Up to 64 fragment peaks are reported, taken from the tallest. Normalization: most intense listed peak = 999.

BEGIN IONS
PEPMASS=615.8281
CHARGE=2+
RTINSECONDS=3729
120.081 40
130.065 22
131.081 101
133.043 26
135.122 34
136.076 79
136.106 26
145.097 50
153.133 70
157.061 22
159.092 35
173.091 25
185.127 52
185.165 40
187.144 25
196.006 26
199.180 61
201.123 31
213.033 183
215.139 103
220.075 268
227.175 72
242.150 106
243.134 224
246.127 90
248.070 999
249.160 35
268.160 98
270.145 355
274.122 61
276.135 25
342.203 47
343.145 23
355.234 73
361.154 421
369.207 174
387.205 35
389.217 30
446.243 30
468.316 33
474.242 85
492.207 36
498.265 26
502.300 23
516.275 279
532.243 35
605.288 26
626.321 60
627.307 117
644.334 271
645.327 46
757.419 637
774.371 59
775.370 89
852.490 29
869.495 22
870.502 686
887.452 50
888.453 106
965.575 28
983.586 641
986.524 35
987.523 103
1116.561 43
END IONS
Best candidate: SC(+57.02)LLLQFTDK(+6.02)
Assignment confidence: firm, 99%
Mods: carbamidomethylation on C2 and a heavy SILAC label on K10
Elemental formula: C48[13C]6H89N13O17S
Intensity explained: 74%
Cleavages seen: 8 of 9
Observed mass: 1229.642 Da
Interpreted peaks: 120.081 [immonium F]; 133.043 [immonium C(cam)]; 135.122 [y1-H2O]; 136.106 [y1-NH3]; 153.133 [y1]; 199.180 [int LL-CO]; 220.075 [a2]; 227.175 [int LL]; 242.150 [int LQ]; 246.127 [int C(+57.02)L-CO]; 248.070 [b2]; 268.160 [y2]; 274.122 [int C(+57.02)L]; 276.135 [int QF]; 343.145 [b3-H2O]; 355.234 [int LLQ]; 361.154 [b3]; 369.207 [y3]; 387.205 [int C(+57.02)LL]; 389.217 [int LQF]; 446.243 [a4]; 468.316 [int LLLQ]; 474.242 [b4]; 492.207 [int QFTD]; 498.265 [y4-H2O]; 502.300 [int LLQF]; 516.275 [y4]; 626.321 [y5-H2O]; 627.307 [y5-NH3]; 644.334 [y5]; 645.327 [y5 isotope]; 757.419 [y6]; 852.490 [y7-H2O]; 870.502 [y7]; 965.575 [y8-H2O]; 983.586 [y8]

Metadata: Source organism: Homo sapiens. The study asks how the E3 ligase adaptor ASB11 controls purinosome formation through ubiquitination of the purine synthesis enzyme PAICS. Cells overexpressing ASB11 (heavy SILAC) or an empty vector (light SILAC) were treated with MG132 and mixed, and ubiquitinated peptides were enriched to map ASB11 substrates. Sample details: material: kidney cells; treatment: proteasome inhibitor MG132; dose: 1 mM; time: 16 hours; medium: SILAC DMEM with 10% dialyzed fetal bovine serum; extract: K-ε-GG ubiquitin remnant peptide enrichment; method: SILAC (heavy Arg10/Lys6 vs light), Orbitrap Elite; silac mix: ASB11 overexpression (heavy) vs empty vector (light). The protease here was trypsin. Fragmentation | HCD.